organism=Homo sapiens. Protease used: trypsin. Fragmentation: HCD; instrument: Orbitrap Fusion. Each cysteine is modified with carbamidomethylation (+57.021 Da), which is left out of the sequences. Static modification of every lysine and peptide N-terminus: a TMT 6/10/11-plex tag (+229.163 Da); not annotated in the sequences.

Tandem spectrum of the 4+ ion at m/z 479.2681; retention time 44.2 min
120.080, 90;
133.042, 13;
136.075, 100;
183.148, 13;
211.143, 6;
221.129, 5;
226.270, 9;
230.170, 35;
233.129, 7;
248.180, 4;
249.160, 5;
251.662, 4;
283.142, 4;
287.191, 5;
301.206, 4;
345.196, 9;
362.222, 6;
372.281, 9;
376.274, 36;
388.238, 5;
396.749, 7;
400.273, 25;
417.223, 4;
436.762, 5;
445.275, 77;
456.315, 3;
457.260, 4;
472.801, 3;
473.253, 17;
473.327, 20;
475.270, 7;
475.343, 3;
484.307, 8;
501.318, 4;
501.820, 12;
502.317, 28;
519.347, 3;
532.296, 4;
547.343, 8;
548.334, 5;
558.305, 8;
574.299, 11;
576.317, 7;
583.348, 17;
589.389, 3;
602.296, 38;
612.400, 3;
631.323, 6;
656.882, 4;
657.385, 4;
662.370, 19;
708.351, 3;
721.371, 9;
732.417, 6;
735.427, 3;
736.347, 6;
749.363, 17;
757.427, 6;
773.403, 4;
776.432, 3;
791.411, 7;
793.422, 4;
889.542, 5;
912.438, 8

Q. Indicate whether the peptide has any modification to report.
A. No, none to report.

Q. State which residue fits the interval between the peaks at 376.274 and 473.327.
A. A gap of 97.053 fits proline (P), residue mass 97.053.

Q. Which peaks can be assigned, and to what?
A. 376.27 [y1 +K], 473.33 [y2 +P], 396.75 [y4++ +YR], 889.54 [y5 +P], 445.28 [y5++], 501.82 [y6++ +I], 583.35 [y7++ +Y], 656.88 [y8++ +F], 345.20 [b1 +D], 473.25 [b2 +Q], 602.30 [b3 +E], 749.36 [b4 +F], 721.37 [b9++], 612.40 [y3-NH3], 388.24 [y4-NH3++], 436.76 [y5-NH3++], 776.43 [y10-H2O++], 574.30 [a3], 183.15 [internal-IP-CO], 211.14 [internal-IP], 417.22 [internal-PYR], 120.08 [imm(F)], 136.08 [imm(Y)], 230.17 [cleaved tag], 657.39 [y8++ isotope]

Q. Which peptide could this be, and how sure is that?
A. DQEFYIPYRPK
Confidence: 0.99
Next best: none in contention

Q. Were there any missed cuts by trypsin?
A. None present.